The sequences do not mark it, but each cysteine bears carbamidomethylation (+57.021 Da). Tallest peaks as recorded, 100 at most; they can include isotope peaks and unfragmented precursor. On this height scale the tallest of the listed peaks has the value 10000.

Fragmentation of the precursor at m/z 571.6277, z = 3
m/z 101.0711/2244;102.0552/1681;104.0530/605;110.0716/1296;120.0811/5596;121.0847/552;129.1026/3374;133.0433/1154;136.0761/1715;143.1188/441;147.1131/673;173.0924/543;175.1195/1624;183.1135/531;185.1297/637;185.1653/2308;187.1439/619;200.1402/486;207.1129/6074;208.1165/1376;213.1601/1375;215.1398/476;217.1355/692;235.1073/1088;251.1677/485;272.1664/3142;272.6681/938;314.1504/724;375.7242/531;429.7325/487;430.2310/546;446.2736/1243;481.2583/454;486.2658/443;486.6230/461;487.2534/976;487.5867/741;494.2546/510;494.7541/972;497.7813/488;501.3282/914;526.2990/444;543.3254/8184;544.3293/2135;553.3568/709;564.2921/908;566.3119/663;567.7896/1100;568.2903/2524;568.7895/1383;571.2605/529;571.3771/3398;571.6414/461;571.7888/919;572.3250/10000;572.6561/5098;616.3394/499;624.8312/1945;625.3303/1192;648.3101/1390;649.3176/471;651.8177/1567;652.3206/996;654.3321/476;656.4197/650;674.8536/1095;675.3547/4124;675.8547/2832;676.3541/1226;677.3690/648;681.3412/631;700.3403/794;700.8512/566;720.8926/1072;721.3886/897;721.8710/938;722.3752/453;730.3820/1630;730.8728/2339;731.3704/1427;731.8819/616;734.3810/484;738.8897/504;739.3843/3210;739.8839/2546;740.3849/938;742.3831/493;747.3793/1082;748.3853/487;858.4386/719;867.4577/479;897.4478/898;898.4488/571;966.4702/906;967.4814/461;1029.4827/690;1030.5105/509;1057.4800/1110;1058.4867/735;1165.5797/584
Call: VLTPHADYCLPGITR
Probability correct: 0.90
PTMs: only the fixed ones | Chemical formula: C76H121N21O22S | Error: -6.0 ppm | Intensity explained: 25% | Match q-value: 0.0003 | Precursor neutral mass: 1711.861 Da | Order not fixed by the main ion series: V1-L2, A6-D7, G12-T14
What each peak is: 110.0716 (H immonium); 133.0433 (C(cam) immonium); 136.0761 (Y immonium); 175.1195 (y1); 185.1653 (a2); 213.1601 (b2); 272.1664 (y5²⁺); 272.6681 (y5²⁺+i); 446.2736 (y4); 526.2990 (y5-NH3); 543.3254 (y5); 544.3293 (y5+i); 651.8177 (y11²⁺); 652.3206 (y11²⁺+i); 700.3403 (y12²⁺); 734.3810 (b7); 897.4478 (b8); 898.4488 (b8+i); 1029.4827 (a9); 1057.4800 (b9); 1058.4867 (b9+i); 1165.5797 (y10)

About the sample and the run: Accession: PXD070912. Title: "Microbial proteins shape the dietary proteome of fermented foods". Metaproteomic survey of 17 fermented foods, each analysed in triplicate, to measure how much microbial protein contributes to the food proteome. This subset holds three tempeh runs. Experimental condition: material: tempeh; extract: SDS lysate, S-Trap tryptic peptides. The digest was prepared with trypsin. The spectra come from Orbitrap Exploris 480, and fragmentation was by HCD.